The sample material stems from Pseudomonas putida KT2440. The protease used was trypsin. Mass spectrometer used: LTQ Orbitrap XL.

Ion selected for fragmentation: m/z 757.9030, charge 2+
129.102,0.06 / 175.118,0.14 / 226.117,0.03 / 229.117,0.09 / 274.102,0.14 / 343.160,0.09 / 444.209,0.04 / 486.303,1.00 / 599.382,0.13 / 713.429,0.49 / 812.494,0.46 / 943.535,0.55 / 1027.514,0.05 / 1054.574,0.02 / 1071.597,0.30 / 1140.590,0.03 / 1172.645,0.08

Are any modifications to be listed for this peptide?
No, there is none to report.

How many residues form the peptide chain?
Length: 13 residues.

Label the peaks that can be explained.
* 175.118 = y1 +R
* 486.303 = y4 +PTL
* 599.382 = y5 +I
* 713.429 = y6 +N
* 812.494 = y7 +V
* 943.535 = y8 +M
* 1071.597 = y9 +Q
* 1172.645 = y10 +T
* 229.117 = b2 +LD
* 343.160 = b3 +N
* 444.209 = b4 +T
* 1054.574 = y9-NH3

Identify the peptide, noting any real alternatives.
LDNTQMVNIPTLR, probability 0.99